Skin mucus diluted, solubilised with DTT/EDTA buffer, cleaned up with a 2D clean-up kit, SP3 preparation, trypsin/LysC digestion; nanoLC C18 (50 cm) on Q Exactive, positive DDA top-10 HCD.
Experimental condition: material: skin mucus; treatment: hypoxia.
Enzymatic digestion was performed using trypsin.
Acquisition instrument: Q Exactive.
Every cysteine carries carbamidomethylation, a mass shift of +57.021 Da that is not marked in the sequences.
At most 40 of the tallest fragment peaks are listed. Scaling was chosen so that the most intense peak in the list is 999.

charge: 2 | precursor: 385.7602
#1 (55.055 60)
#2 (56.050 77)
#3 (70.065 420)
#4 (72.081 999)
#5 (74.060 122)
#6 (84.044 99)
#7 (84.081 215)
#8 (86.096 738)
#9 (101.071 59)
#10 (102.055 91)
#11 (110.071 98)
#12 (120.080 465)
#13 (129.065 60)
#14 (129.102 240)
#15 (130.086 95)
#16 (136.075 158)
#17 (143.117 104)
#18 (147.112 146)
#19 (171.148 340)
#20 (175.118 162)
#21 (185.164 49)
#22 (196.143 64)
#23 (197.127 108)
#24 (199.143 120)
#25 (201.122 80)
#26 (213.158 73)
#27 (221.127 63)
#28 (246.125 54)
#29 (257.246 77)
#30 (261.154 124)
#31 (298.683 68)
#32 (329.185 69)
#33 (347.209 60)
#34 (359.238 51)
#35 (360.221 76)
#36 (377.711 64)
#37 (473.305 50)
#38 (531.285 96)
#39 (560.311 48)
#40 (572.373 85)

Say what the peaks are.
147.112 is y1; 261.154 is y2; 360.221 is y3; 473.305 is y4; 572.373 is y5; 199.143 is b2; 129.102 is y1-H2O; 130.086 is y1-NH3; 171.148 is a2; 185.164 is VL-CO internal; 213.158 is VL internal; 72.081 is Imm-V; 84.081 is Imm-K-NH3; 86.096 is Imm-L/I

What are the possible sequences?
1. VVVLVNK, firm, 99%

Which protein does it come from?
RNA helicase (IFIH1, A0A671XWD1), residues 346 to 352; the same sequence is also encoded elsewhere (other genes: 1).

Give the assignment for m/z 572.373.
m/z 572.373 is identified as y5, representing the last 5 residues (VLVNK), charge 1+.

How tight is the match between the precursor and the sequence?
Calculation gives m/z 385.7604, hence an error of -0.4 ppm.